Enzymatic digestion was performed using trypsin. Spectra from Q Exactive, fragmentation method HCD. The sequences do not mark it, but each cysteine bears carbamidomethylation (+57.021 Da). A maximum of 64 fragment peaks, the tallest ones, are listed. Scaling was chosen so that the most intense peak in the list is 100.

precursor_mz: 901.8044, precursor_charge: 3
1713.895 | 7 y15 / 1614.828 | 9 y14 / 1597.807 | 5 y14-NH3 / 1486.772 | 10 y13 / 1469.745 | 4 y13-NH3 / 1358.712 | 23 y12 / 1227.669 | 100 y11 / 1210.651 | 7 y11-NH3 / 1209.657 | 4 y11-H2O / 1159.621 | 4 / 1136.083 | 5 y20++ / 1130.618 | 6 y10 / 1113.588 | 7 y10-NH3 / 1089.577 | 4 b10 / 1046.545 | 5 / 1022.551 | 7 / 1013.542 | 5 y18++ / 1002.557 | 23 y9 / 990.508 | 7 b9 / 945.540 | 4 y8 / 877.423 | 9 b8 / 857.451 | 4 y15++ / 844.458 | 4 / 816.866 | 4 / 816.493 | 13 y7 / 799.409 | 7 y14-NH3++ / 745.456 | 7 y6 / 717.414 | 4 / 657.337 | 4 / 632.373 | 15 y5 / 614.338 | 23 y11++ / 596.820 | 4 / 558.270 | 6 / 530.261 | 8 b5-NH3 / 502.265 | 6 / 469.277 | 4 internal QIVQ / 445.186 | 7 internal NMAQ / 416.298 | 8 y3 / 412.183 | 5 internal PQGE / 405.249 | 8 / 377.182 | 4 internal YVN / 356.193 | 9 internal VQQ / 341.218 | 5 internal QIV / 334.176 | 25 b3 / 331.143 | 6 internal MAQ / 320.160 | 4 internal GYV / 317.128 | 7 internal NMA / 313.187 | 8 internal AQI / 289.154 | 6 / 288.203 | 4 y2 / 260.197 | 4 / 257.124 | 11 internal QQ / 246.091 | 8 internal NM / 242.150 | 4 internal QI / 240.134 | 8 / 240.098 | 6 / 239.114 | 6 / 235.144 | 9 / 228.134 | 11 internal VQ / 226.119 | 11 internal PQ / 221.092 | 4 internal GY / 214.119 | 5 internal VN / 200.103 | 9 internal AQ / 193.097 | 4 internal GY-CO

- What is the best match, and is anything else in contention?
  1. IGYVNMAQIVQQMPQGEAISEKLR, firm

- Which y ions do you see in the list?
  y2, y3, y5, y6, y7, y8, y9, y10, y11, y12, y13, y14, y15, y18 and y20.